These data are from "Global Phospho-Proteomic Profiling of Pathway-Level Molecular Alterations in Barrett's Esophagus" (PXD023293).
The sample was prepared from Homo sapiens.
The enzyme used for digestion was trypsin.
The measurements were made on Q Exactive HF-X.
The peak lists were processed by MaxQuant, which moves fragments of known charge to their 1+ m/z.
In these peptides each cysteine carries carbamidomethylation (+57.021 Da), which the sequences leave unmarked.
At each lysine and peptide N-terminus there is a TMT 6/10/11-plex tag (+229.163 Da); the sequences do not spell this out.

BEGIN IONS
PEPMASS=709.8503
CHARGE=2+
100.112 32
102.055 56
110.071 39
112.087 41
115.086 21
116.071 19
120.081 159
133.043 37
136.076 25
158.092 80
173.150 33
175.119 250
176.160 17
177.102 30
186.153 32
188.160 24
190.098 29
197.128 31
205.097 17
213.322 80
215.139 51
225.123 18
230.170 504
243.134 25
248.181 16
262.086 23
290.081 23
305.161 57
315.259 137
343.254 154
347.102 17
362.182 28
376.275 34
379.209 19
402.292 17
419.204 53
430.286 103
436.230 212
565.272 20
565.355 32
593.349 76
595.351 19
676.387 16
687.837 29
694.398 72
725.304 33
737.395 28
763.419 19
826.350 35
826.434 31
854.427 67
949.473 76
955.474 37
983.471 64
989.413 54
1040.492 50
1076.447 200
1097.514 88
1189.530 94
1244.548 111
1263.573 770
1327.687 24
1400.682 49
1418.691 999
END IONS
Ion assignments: y1 +R 175.119, y3 +GF 379.209, y4 +G 436.230, y5 +E 565.272, y6 +C 725.304, y7 +T 826.350, y8 +Y 989.413, y9 +S 1076.447, b1 +L 343.254, b2 +S 430.286, b3 +Y 593.349, b4 +T 694.398, b5 +C 854.427, b6 +E 983.471, b7 +G 1040.492, b8 +G 1097.514, y1-NH3 158.092, y2-NH3 305.161, y3-NH3 362.182, y4-NH3 419.204, b4-H2O 676.387, a1 315.259, a2 402.292, a3 565.355, a5 826.434, a6 955.474, precursor 1418.691, internal CEG 347.102, imm. E 102.055, imm. R-NH3 112.087, imm. F 120.081, imm. C(cam) 133.043, imm. Y 136.076, intact tag 230.170
Candidate sequences: {"LSYTCEGGFR": "very strong, 99%"}
Mods: only the fixed ones | Chemical formula: C59[13C]4H96N15[15N]O19S | Calculated mass: 1417.6863 Da | Mass error: -0.2 ppm | Backbone bonds with an ion: 9 of 9 | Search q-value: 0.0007 | Organism: Homo sapiens | Precursor neutral mass: 1417.686 Da | Stretches of unproven order: none